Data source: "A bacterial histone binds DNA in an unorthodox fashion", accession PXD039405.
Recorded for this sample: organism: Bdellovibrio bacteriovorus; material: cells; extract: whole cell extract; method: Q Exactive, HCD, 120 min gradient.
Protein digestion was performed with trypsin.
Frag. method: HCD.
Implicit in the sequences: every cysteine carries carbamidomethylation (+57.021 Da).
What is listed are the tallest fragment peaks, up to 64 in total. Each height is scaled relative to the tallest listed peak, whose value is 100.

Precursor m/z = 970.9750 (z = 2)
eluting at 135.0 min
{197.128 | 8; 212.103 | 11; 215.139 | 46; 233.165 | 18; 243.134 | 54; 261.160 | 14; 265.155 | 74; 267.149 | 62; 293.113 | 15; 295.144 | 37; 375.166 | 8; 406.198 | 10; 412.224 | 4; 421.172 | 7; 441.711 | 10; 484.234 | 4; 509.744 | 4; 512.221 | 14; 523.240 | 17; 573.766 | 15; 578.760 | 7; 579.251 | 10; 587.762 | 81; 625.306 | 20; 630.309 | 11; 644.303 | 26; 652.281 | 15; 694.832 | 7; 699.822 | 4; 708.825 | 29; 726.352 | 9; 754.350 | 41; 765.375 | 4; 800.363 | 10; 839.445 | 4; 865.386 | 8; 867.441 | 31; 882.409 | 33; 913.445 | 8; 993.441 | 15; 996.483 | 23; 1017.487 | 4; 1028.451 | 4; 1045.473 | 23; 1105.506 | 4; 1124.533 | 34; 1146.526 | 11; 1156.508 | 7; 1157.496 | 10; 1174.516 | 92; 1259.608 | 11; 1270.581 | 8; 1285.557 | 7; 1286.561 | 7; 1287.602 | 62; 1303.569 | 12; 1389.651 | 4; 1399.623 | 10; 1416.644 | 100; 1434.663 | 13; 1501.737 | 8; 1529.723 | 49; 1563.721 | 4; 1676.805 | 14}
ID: IEPNYHLEQYEIFFV
Posterior probability: 50%
Other contenders: IEPNYHIEQYEIFFV (50%)
Observed mass: 1939.935 Da
Ions assigned for the leading candidate:
{197.128 | 8 ?; 212.103 | 11 int(PN); 215.139 | 46 a_2; 233.165 | 18 int(IF-CO); 243.134 | 54 b_2; 261.160 | 14 int(IF); 265.155 | 74 y_2; 267.149 | 62 int(FF-CO); 293.113 | 15 int(YE); 295.144 | 37 int(FF); 375.166 | 8 int(PNY); 406.198 | 10 int(YEI); 412.224 | 4 y_3; 421.172 | 7 int(EQY); 441.711 | 10 ?; 484.234 | 4 ?; 509.744 | 4 ?; 512.221 | 14 ?; 523.240 | 17 ?; 573.766 | 15 ?; 578.760 | 7 ?; 579.251 | 10 ?; 587.762 | 81 ?; 625.306 | 20 int(PNYHL); 630.309 | 11 ?; 644.303 | 26 b_10++; 652.281 | 15 ?; 694.832 | 7 ?; 699.822 | 4 b_11-H2O++; 708.825 | 29 b_11++; 726.352 | 9 a_6; 754.350 | 41 b_6; 765.375 | 4 b_12++; 800.363 | 10 ?; 839.445 | 4 a_7; 865.386 | 8 ?; 867.441 | 31 b_7; 882.409 | 33 ?; 913.445 | 8 ?; 993.441 | 15 ?; 996.483 | 23 b_8; 1017.487 | 4 ?; 1028.451 | 4 ?; 1045.473 | 23 ?; 1105.506 | 4 ?; 1124.533 | 34 b_9; 1146.526 | 11 ?; 1156.508 | 7 ?; 1157.496 | 10 ?; 1174.516 | 92 ?; 1259.608 | 11 a_10; 1270.581 | 8 b_10-NH3; 1285.557 | 7 ?; 1286.561 | 7 ?; 1287.602 | 62 b_10; 1303.569 | 12 ?; 1389.651 | 4 ?; 1399.623 | 10 b_11-NH3; 1416.644 | 100 b_11; 1434.663 | 13 ?; 1501.737 | 8 a_12; 1529.723 | 49 b_12; 1563.721 | 4 ?; 1676.805 | 14 b_13}